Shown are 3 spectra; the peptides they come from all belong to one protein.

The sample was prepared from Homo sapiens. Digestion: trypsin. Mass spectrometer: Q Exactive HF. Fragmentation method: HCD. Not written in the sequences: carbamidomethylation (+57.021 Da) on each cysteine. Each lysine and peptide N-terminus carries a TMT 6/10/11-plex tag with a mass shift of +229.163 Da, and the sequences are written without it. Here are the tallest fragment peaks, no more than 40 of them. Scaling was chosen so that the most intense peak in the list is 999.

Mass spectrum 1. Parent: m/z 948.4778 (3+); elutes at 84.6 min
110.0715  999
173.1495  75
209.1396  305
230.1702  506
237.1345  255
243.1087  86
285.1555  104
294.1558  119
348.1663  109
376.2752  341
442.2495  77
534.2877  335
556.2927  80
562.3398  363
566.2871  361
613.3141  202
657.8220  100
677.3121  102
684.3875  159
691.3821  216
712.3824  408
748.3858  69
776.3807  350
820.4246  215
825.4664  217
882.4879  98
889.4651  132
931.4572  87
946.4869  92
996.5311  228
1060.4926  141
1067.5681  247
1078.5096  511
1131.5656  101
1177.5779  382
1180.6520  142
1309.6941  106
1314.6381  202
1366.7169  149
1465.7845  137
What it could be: {"M[+15.9949]ENGVLGNALEGVHVEEEEGEK": 0.99}
Labelled peaks: 376.2752 = y(1); 562.3398 = y(3); 691.3821 = y(4); 820.4246 = y(5); 1078.5096 = y(7); 1177.5779 = y(8); 1314.6381 = y(9); 657.8220 = y(9)++; 677.3121 = b(4); 776.3807 = b(5); 889.4651 = b(6); 946.4869 = b(7); 1131.5656 = b(9); 931.4572 = y(6)-H2O; 1060.4926 = y(7)-H2O; 442.2495 = b(2)-CH4SO; 556.2927 = b(3)-CH4SO; 613.3141 = b(4)-CH4SO; 712.3824 = b(5)-CH4SO; 825.4664 = b(6)-CH4SO; 882.4879 = b(7)-CH4SO; 996.5311 = b(8)-CH4SO; 1067.5681 = b(9)-CH4SO; 1180.6520 = b(10)-CH4SO; 1309.6941 = b(11)-CH4SO; 1366.7169 = b(12)-CH4SO; 1465.7845 = b(13)-CH4SO; 748.3858 = a(5); 209.1396 = internal-VH-CO; 237.1345 = internal-VH; 243.1087 = internal-GNA; 285.1555 = internal-LGN; 294.1558 = internal-GVH; 110.0715 = H immonium; 230.1702 = tag ion

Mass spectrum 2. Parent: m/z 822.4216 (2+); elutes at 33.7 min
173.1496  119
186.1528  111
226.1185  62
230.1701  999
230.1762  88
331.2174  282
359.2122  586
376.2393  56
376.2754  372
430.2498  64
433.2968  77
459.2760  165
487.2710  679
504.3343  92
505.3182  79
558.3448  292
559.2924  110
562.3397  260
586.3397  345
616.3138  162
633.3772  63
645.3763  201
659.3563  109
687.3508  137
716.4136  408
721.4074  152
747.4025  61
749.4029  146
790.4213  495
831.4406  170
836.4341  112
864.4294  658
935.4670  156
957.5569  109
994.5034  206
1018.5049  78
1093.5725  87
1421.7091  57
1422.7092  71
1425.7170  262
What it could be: {"EQVYDAM[+15.9949]GEK": 0.99}
Labelled peaks: 376.2754 = y(1); 505.3182 = y(2); 562.3397 = y(3); 359.2122 = b(1); 487.2710 = b(2); 586.3397 = b(3); 749.4029 = b(4); 864.4294 = b(5); 935.4670 = b(6); 645.3763 = y(4)-CH4SO; 716.4136 = y(5)-CH4SO; 831.4406 = y(6)-CH4SO; 994.5034 = y(7)-CH4SO; 1093.5725 = y(8)-CH4SO; 1018.5049 = b(7)-CH4SO; 331.2174 = a(1); 459.2760 = a(2); 558.3448 = a(3); 721.4074 = a(4); 836.4341 = a(5); 790.4213 = prec-CH4SO++; 230.1701 = tag ion

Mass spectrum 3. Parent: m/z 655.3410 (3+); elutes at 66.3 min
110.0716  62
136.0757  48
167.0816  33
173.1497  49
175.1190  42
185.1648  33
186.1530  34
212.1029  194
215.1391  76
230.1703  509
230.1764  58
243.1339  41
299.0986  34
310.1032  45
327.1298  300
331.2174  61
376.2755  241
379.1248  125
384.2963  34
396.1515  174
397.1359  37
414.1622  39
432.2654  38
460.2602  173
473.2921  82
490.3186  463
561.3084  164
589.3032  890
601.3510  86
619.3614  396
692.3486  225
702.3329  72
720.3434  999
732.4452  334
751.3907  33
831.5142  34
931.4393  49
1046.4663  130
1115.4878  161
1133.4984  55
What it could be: {"TEEMPNDSVLENK": 0.99}
Labelled peaks: 376.2755 = y(1); 490.3186 = y(2); 619.3614 = y(3); 732.4452 = y(4); 831.5142 = y(5); 331.2174 = b(1); 460.2602 = b(2); 589.3032 = b(3); 720.3434 = b(4); 931.4393 = b(6); 1046.4663 = b(7); 1133.4984 = b(8); 473.2921 = y(2)-NH3; 601.3510 = y(3)-H2O; 702.3329 = b(4)-H2O; 1115.4878 = b(8)-H2O; 432.2654 = a(2); 561.3084 = a(3); 692.3486 = a(4); 212.1029 = internal-PN; 215.1391 = internal-LE-CO; 243.1339 = internal-LE; 327.1298 = internal-PND; 414.1622 = internal-PNDS; 230.1703 = tag ion

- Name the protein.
  Nuclear autoantigenic sperm protein (NASP, P49321).

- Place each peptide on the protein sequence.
  MENGVLGNALEGVHVEEEEGEK (101-122), EQVYDAMGEK (145-154), TEEMPNDSVLENK (490-502).

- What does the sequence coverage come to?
  Residue count: 45 covered of 788 total (6%).